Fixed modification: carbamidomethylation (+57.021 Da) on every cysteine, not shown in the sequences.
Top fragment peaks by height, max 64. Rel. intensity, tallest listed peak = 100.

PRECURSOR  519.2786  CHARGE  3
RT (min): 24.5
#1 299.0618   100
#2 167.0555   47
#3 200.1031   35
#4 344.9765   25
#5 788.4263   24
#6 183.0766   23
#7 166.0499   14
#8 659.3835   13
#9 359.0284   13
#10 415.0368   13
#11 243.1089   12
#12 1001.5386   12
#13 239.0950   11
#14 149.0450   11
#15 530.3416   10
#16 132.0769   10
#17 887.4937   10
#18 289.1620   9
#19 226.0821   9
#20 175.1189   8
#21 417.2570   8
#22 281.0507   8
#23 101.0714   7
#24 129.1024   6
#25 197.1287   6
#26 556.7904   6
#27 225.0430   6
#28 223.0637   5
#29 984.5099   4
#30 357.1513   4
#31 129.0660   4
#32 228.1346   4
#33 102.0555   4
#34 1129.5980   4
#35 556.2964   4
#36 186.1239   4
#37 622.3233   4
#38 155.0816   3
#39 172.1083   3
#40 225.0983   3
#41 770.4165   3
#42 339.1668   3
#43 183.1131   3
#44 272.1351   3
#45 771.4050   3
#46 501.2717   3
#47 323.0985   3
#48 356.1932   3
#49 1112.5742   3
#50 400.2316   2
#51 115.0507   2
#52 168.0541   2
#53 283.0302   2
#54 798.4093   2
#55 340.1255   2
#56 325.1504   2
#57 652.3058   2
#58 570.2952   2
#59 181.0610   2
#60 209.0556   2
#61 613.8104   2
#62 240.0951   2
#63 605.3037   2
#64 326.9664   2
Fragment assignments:
175.1189 → y1 +R
289.1620 → y2 +N
417.2570 → y3 +K
530.3416 → y4 +L
659.3835 → y5 +E
788.4263 → y6 +E
887.4937 → y7 +V
1001.5386 → y8 +N
501.2717 → y8++
1129.5980 → y9 +Q
622.3233 → y10++ +N
200.1031 → b2 +AQ
272.1351 → y2-NH3
400.2316 → y3-NH3
770.4165 → y6-H2O
771.4050 → y6-NH3
984.5099 → y8-NH3
1112.5742 → y9-NH3
556.2964 → y9-H2O++
556.7904 → y9-NH3++
613.8104 → y10-NH3++
183.0766 → b2-NH3
652.3058 → b6-NH3
172.1083 → a2
356.1932 → int. QIN
357.1513 → int. NQN
101.0714 → immonium Q
102.0555 → immonium E
Candidates: {"AQINQNVEELKNR": 0.99}
Mods: none; Molecular formula: C64H110N22O23; Theoretical neutral mass: 1554.8114 Da; Backbone bonds with an ion: 11 of 12; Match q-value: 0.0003; Protein: Apolipoprotein A-IV (APOA4, F6RZ27); Protein positions: 191-203; Precursor neutral mass: 1554.814 Da

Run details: Source organism: Equus caballus. Sample details: material: synovial fluid; extract: native (no depletion). Digested with trypsin. Spectra were acquired on Q Exactive.